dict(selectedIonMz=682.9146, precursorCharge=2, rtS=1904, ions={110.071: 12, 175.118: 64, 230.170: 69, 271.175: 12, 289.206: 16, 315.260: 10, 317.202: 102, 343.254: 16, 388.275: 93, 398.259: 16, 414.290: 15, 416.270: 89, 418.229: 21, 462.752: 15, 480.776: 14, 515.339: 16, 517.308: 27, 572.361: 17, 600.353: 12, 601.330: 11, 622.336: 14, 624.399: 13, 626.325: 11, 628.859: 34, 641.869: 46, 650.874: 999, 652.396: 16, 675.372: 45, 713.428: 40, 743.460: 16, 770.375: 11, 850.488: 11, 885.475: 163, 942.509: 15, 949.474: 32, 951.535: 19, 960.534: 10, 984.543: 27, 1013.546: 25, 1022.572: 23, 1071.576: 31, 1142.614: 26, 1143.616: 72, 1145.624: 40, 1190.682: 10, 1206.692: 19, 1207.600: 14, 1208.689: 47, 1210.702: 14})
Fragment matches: 110.071 [Imm-H], 175.118 [y1], 230.170 [whole tag], 271.175 [y2-17], 315.260 [a1], 343.254 [b1], 414.290 [b2], 480.776 [b8-18(2+)], 515.339 [b3], 624.399 [a4], 652.396 [b4], 713.428 [y7], 850.488 [y8], 951.535 [y9], 1022.572 [y10]
Candidate: (tmt)-LATHPAGTVLR (90%)
Modifications: a TMT 6/10/11-plex tag on the N-terminus
Molecular formula: C58[13C]4H106N17[15N]O16
Precursor error: +0.6 ppm
Share of listed intensity explained: 14%
Backbone bonds with an ion: 5 of 10
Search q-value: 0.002
From protein: Ubiquitin-like protein ISG15 (ISG15, B3IX46)
Protein's organism: Felis catus
Precursor neutral mass: 1363.815 Da
Residues the ladder does not order: P5-L10

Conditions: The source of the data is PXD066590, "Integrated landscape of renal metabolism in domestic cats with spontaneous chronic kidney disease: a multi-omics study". Source organism: Felis catus. Sample details: material: kidney cortex. Cleavage enzyme: trypsin. Tandem mass spectra were obtained on Orbitrap Fusion Lumos.